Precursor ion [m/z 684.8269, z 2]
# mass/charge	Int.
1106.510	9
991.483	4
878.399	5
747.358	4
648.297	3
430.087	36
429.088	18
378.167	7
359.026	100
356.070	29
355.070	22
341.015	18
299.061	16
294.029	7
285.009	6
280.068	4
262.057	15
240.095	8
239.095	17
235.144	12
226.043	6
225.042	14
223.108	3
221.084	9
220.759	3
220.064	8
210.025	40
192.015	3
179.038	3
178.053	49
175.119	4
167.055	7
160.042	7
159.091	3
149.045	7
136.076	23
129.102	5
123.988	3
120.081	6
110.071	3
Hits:
1) YVDLMVNEETR, high, 90%
Modified residues: none; Molecular formula: C58H93N15O21S; Share of listed intensity explained: 13%; Bonds covered: 6 of 10; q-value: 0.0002; Observed mass: 1367.639 Da; Residues the ladder does not order: Y1-V2, N7-T10
Annotated peaks:
  136.076 immonium Y
  235.144 a2
  1106.510 y9
  378.167 b3
  878.399 y7
  747.358 y6
  991.483 y8
  175.119 y1
  648.297 y5

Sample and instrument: The peptides come from proteins digested with trypsin. Analysis was carried out on Orbitrap Fusion. Fragment m/z values are singly charged equivalents where a charge could be assigned, and as recorded otherwise.